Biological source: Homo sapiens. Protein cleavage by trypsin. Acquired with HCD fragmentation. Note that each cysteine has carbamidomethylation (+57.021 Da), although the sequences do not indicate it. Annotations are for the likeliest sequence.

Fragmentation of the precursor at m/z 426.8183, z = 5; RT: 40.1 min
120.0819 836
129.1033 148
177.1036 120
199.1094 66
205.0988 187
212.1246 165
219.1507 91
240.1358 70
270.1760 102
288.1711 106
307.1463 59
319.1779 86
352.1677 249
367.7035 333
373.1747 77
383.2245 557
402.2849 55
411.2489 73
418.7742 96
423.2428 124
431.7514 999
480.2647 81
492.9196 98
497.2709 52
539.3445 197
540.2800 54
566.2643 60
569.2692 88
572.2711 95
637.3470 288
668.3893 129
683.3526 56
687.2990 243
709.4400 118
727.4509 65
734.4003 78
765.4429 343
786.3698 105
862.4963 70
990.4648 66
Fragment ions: 402.2849: y(3) +VRK, 539.3445: y(4) +H, 270.1760: y(4)^2+, 668.3893: y(5) +E, 765.4429: y(6) +P, 383.2245: y(6)^2+, 862.4963: y(7) +P, 431.7514: y(7)^2+, 288.1711: y(7)^3+, 497.2709: y(8)^2+ +M, 683.3526: y(11)^2+ +KED, 205.0988: b(2) +FG, 352.1677: b(3) +F, 566.2643: b(5) +VD, 569.2692: b(10)^2+, 129.1033: y(1)-H2O, 423.2428: y(7)-NH3^2+, 177.1036: a(2), 373.1747: internal-KED, 120.0819: Imm-F
Possible peptides: {"FGFVDAQKEDMPPEHVRK": "almost certain, 99%"}
Mods: none | Molecular formula: C95H144N26O28S | Calculated mass: 2129.0364 Da | Matched intensity: 66% | Protein: Pre-mRNA-processing-splicing factor 8 (PRPF8, Q6P2Q9) | Position in protein: 51-68 | Neutral mass: 2129.055 Da | Order taken from the database: F1-G2, V4-D5, A6-Q7, K8-D10, V16-K18